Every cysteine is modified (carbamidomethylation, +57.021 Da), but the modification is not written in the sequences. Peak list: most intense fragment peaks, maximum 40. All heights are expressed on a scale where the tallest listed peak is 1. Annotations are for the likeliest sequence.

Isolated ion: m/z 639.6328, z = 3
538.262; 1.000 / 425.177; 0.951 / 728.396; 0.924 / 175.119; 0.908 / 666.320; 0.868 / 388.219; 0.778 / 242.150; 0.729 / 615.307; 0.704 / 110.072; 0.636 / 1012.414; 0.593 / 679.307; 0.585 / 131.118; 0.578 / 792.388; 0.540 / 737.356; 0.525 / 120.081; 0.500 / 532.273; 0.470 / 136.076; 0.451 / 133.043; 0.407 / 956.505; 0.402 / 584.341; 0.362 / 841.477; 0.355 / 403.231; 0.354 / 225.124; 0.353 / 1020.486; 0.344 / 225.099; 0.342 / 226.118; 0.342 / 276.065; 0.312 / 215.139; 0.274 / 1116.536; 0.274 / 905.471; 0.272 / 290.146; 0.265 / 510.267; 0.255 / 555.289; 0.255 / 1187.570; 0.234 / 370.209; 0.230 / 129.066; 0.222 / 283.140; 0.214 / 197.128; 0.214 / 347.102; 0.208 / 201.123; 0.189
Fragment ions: {"imm(H)": 110.07, "imm(C(cam))": 133.04, "y1": 175.12, "b2": 225.10, "internal-IQ": 242.15, "internal-CD": 276.07, "y2": 290.15, "internal-ACD": 347.10, "y3": 403.23, "b4": 425.18, "a5": 510.27, "y4": 532.27, "b5": 538.26, "y5-CH4SO": 615.31, "b6": 666.32, "y5": 679.31, "y6-CH4SO": 728.40, "b7": 737.36, "y6": 792.39, "y7-CH4SO": 841.48, "y7": 905.47, "y8-CH4SO": 956.51, "b9": 1012.41, "y9-CH4SO": 1116.54, "y10-CH4SO": 1187.57}
Leading candidate: HSAEIQACDLLM[+15.9949]EIDR
Assignment confidence: 99%
Competing matches: none
Modified residues: oxidation on M12; Molecular formula: C78H129N23O29S2; Measured neutral mass: 1915.877 Da; Order not shown by the fragments: H1-S2, A3-E4, C8-D9

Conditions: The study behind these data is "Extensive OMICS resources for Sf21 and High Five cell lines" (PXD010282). The study's record names Spodoptera frugiperda and Trichoplusia ni. Sample details: strain: Sf21; material: cells; extract: tryptic peptides, high pH reversed-phase prefractionated; method: MaxQuant Andromeda peak list, HCD FTMS. The proteins underwent trypsin digestion. The peak lists were processed by MaxQuant, which moves fragments of known charge to their 1+ m/z.